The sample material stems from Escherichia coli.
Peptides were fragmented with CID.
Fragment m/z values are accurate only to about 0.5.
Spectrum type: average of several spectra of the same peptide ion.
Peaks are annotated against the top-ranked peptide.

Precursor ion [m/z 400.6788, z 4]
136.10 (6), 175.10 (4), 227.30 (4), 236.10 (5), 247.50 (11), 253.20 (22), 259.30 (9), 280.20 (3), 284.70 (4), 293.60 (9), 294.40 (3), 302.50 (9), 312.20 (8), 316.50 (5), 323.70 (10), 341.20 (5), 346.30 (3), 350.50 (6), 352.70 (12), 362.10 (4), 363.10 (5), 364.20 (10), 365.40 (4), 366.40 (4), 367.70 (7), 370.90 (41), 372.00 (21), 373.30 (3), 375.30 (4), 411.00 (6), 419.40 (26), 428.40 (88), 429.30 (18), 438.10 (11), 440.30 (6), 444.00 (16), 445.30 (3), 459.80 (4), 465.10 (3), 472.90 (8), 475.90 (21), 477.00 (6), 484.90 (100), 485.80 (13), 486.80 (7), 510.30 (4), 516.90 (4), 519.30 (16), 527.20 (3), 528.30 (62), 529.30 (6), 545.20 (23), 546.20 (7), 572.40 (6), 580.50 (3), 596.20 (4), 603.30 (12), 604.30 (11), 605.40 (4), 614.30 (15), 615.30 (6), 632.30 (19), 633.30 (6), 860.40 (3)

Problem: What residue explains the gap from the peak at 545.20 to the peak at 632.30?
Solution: A difference of 87.10 is observed; it matches serine (S), residue mass 87.03.

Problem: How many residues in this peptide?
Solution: 12 amino acid residues.

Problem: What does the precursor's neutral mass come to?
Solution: Take the m/z, subtract 1.00728, multiply what remains by 4, and you get 1598.686 Da.

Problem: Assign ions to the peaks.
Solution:
mz,ion
484.90,y(7)++
428.40,y(6)++
528.30,y(8)++
370.90,y(5)++
419.40,y(6)-H2O++
545.20,b(4)+
253.20,b(2)+
475.90,y(7)-H2O++ or b(11)+++
632.30,b(5)+
519.30,y(8)-H2O++
614.30,b(5)-H2O+
603.30,y(4)+
352.70,y(8)+++
323.70,y(7)+++
364.20,b(3)-H2O+ or b(6)-H2O++
302.50,y(4)++
312.20,y(2)+
546.20,b(4)+ 13C
615.30,b(5)-H2O+ 13C
136.10,imm. Y
633.30,b(5)+ 13C
440.30,y(3)+
175.10,y(1)+
527.20,b(4)-H2O+
373.30,b(6)++
860.40,b(7)+

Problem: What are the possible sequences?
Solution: DHEYSLDHYQHR [0.99]

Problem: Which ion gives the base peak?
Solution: The ion y(7)++ accounts for m/z 484.90: the last 7 residues (LDHYQHR), charge 2+.

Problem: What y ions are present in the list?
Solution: y1, y2, y3, y4, y5, y6, y7 and y8.